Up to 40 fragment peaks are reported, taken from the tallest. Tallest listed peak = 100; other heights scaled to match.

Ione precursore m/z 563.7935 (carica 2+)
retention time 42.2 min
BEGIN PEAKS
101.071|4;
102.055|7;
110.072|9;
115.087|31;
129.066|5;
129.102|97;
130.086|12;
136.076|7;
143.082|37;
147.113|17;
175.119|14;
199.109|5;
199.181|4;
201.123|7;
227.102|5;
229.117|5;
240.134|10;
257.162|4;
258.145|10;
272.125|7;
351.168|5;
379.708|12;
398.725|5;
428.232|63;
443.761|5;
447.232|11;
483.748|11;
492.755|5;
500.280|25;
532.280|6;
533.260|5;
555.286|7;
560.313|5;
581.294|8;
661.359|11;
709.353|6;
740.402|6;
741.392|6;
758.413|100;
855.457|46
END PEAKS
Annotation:
147.113	y1
533.260	y4
661.359	y5
758.413	y6
379.708	y6(2+)
855.457	y7
428.232	y7(2+)
492.755	y8(2+)
143.082	b1
272.125	b2
129.102	y1-H2O
130.086	y1-NH3
257.162	y2-H2O
258.145	y2-NH3
740.402	y6-H2O
741.392	y6-NH3
483.748	y8-H2O(2+)
351.168	b3-H2O
115.087	a1
555.286	parent-NH3(2+)
199.109	internal-EP-CO
227.102	internal-EP
581.294	internal-PPKEE
709.353	internal-PPKEEQ
101.071	Q immonium
102.055	E immonium
First choice: [+43.0058]-VEPPKEEQK, 0.99
Chemical formula: C48H79N13O18
Mass error: +5.2 ppm
Matched intensity: 82%
Bond coverage: 6 of 8
Residues whose order the peaks leave open: E6-Q8

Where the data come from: Origin (species): Homo sapiens. Conditions of this sample: material: cell line; strain: KURAMOCHI. Proteins were digested with trypsin. Spectra were acquired by HCD fragmentation.